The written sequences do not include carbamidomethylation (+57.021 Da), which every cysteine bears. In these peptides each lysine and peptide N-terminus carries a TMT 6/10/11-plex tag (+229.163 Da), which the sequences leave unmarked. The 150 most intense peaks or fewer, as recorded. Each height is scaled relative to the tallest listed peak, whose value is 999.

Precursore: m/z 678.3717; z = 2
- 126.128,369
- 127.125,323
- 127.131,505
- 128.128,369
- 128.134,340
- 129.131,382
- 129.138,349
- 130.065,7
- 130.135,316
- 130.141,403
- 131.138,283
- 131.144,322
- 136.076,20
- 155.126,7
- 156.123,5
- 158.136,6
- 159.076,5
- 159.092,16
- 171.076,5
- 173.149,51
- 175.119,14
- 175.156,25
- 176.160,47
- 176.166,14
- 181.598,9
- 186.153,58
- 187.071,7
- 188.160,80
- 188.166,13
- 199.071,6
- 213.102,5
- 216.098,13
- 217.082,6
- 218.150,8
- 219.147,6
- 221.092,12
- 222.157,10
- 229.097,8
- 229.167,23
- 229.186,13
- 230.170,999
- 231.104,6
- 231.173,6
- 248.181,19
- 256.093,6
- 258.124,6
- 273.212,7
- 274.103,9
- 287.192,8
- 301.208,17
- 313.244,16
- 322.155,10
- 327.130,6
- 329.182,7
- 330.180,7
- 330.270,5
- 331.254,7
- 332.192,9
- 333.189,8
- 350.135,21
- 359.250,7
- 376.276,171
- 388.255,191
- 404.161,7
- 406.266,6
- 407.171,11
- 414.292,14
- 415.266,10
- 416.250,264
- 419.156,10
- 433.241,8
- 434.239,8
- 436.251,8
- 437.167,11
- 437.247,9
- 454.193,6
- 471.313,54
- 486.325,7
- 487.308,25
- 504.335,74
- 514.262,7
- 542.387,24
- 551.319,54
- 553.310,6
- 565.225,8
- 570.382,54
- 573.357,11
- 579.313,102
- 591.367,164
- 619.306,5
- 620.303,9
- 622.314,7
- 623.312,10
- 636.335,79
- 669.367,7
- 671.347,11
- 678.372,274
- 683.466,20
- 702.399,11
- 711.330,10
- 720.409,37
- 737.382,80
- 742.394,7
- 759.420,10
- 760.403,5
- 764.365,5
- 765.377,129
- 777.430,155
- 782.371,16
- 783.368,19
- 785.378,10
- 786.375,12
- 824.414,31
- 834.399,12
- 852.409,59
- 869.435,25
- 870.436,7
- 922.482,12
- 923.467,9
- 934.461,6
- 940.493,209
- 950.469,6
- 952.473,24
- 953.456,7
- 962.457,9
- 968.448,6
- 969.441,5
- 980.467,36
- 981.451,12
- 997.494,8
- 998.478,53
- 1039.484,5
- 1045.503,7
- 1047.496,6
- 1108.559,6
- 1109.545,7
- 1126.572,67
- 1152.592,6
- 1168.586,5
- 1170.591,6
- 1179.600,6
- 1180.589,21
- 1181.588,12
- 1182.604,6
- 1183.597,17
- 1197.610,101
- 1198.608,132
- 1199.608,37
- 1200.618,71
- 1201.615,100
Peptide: WYGESQK, confident, 99%
Modifications: only the fixed ones
Calculated monoisotopic mass: 1354.7287 Da
Cleavages seen: 6 of 6
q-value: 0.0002
Protein match: Outer mitochondrial transmembrane helix translocase (Atad1, Q505J9)
Protein positions: 166-172
Taxon: Rattus norvegicus
Precursor neutral mass: 1354.729 Da
Peak annotations:
126.128: reporter
127.125: reporter
127.131: reporter
128.128: reporter
128.134: reporter
129.131: reporter
129.138: reporter
130.135: reporter
130.141: reporter
131.138: reporter
131.144: reporter
136.076: immonium Y
159.076: int. GE-CO
159.092: immonium W
187.071: int. GE
199.071: int. ES-H2O
216.098: int. SQ
217.082: int. ES
221.092: int. YG
230.170: tag ion
231.173: tag ion isotope
256.093: int. GES-H2O
274.103: int. GES
350.135: int. YGE
359.250: y1-NH3
376.276: y1
388.255: a1
416.250: b1
437.167: int. YGES
486.325: y2-H2O
487.308: y2-NH3
504.335: y2
551.319: a2
573.357: y3-H2O
579.313: b2
591.367: y3
636.335: b3
669.367: parent-H2O 2+
678.372: parent 2+
702.399: y4-H2O
720.409: y4
737.382: a4
759.420: y5-H2O
760.403: y5-NH3
765.377: b4
777.430: y5
824.414: a5
834.399: b5-H2O
852.409: b5
922.482: y6-H2O
923.467: y6-NH3
940.493: y6
952.473: a6
962.457: b6-H2O
980.467: b6

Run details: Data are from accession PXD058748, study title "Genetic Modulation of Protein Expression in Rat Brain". Organism(s): Rattus norvegicus. Conditions of this sample: material: whole brain. Proteolysis was carried out with trypsin. How were the spectra acquired? On Orbitrap Fusion, using HCD.